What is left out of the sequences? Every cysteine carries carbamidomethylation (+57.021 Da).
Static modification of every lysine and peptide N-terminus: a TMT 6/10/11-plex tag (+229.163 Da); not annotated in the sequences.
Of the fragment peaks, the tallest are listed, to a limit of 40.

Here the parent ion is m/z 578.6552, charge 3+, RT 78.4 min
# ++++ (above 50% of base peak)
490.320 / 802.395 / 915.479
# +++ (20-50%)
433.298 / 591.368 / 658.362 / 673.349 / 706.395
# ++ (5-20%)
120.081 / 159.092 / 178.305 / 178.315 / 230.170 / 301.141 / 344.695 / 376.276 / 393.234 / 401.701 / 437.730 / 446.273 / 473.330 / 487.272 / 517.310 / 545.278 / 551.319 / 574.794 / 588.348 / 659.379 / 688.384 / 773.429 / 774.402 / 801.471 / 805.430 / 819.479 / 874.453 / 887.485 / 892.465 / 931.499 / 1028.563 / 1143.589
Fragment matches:
  159.09 imm(W)
  230.17 whole tag
  344.70 y5-H2O++
  376.28 y1
  433.30 y2
  487.27 b2
  490.32 y3
  591.37 y4
  673.35 b3
  706.40 y5
  774.40 a4
  801.47 y6-H2O
  802.40 b4
  819.48 y6
  887.49 a5
  915.48 b5
  1028.56 b6
  1143.59 b7
Ranked matches: {"EQWELIDTGGK": "high, 99%"}
Elemental formula: C72[13C]8H126N16[15N]2O24
Bond coverage: 9 of 10
Measured neutral mass: 1732.944 Da
Probably mixed in: DEALFSANAAALASR (3+, m/z 579.31): y4 446.27, y5 517.31, b3 545.28, y6 588.35, b4 658.36, y8 773.43, b5 805.43, b6 892.47, y10 931.50

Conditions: This sample is of Arabidopsis thaliana origin. Conditions of this sample: strain: Col-4; material: seedlings; genotype: wild type; medium: half-strength Murashige and Skoog, 1% sucrose, agar; fraction: 5. Protease used: trypsin. Instrument used: Orbitrap Fusion Lumos. Fragmentation used: HCD.